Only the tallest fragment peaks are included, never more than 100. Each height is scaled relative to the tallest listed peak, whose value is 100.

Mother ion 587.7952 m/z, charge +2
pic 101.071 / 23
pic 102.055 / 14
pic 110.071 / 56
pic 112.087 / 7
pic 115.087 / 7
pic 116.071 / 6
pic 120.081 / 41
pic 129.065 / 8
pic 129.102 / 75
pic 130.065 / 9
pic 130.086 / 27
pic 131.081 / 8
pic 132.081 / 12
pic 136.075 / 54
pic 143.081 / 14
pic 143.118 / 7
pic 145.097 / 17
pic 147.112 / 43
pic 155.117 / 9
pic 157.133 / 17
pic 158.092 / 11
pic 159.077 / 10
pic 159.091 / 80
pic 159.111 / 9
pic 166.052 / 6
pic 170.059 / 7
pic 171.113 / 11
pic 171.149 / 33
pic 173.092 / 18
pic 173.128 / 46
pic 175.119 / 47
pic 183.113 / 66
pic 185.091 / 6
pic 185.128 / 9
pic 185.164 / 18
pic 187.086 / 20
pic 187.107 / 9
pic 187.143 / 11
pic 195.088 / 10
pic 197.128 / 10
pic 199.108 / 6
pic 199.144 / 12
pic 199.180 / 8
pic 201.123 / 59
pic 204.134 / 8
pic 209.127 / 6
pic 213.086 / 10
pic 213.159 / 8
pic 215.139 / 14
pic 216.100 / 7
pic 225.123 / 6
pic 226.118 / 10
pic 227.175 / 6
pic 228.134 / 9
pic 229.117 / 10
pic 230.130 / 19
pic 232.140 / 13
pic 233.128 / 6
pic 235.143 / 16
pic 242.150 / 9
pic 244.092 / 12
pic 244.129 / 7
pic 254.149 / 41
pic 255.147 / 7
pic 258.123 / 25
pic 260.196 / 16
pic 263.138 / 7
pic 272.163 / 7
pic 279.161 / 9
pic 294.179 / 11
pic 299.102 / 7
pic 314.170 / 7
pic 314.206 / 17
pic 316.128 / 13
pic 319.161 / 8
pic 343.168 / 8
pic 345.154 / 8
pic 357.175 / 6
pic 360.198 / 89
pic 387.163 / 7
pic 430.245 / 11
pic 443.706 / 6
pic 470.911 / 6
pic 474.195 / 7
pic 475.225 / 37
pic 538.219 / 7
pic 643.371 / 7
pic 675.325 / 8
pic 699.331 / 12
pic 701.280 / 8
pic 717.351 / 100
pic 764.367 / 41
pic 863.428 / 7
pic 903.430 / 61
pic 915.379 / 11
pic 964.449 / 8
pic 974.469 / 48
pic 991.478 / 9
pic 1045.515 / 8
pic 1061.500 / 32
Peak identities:
101.071  imm Q
102.055  imm E
112.087  imm R-NH3
131.081  SA-CO internal
158.092  y1-NH3
159.077  SA internal
159.091  imm W
173.128  a2
175.119  y1
183.113  b2-H2O
201.123  b2
229.117  ID internal
230.130  AW-CO internal
232.140  y2
244.092  DQ internal
254.149  b3-H2O
258.123  AW internal
272.163  b3
316.128  WE internal
343.168  y3-NH3
345.154  SAW internal
357.175  IDQ internal
360.198  y3
387.163  AWE internal
443.706  y7-NH3(2+)
474.195  SAWE internal
475.225  y4
717.351  y6
903.430  y7
974.469  y8
1061.500  y9
Sequence: LSAWEIDQGR (confidence 0.99)
Modifications: none; Molecular formula: C51H79N15O17; Calculated monoisotopic mass: 1173.5778 Da; Share of listed intensity explained: 49%; Protein match: Medium-chain specific acyl-CoA dehydrogenase, mitochondrial (Mcad, Q9VSA3); Protein's organism: Drosophila melanogaster

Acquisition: The biological source of the sample is Drosophila melanogaster. The protease here was trypsin. For these measurements the instrument was Q Exactive and fragmentation was done by HCD.